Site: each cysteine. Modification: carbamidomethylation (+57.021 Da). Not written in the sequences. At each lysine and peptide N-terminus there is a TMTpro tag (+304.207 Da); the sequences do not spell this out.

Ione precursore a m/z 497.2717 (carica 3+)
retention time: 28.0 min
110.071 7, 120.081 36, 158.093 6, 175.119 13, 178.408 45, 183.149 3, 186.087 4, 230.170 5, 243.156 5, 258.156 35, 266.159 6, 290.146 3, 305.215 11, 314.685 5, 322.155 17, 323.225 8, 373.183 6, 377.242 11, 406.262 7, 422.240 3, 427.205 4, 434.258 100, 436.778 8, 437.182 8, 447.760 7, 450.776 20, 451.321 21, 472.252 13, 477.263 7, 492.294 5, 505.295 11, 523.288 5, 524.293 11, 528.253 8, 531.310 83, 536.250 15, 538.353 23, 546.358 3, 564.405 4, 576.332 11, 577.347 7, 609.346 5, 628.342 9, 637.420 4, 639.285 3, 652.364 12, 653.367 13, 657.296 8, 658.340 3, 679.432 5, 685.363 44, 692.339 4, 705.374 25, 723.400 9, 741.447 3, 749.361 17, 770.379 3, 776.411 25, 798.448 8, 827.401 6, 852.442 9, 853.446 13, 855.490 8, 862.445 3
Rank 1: EPPLGGVVDM[Oxidation]R
Match probability: 99%
Modified residues: oxidation on M10
Formula: C58[13C]7H109N15[15N]2O20S
Backbone bonds with an ion: 10 of 10
Protein match: SHC-transforming protein 1 (SHC1, P29353)
Location: 357-367
Species: Homo sapiens
Precursor neutral mass: 1488.793 Da
Residues whose order the peaks leave open: none
Ion assignments: 158.093 is y1-NH3, 175.119 is y1, 258.156 is y2-CH4SO, 305.215 is whole tag, 322.155 is y2, 373.183 is y3-CH4SO, 406.262 is a1, 422.240 is PPLGG internal, 434.258 is b1, 437.182 is y3, 472.252 is y4-CH4SO, 531.310 is b2, 536.250 is y4, 628.342 is y6-CH4SO, 685.363 is y7-CH4SO, 692.339 is y6, 741.447 is b4, 749.361 is y7, 798.448 is y8-CH4SO, 855.490 is b6, 862.445 is y8

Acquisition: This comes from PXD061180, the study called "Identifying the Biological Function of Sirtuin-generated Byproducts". Taxonomy: Homo sapiens. Sample conditions: strain: HCT116; material: cell lysate; extract: soluble fraction after 48-58 °C heat gradient; multiplexed treatments: water control, O-acetyl-ADP-ribose, ADP-ribose, nicotinamide, NAD, AMP (1 mM each). Proteolysis: trypsin. The measurements used Orbitrap Fusion Lumos as the mass spectrometer and HCD for fragmentation.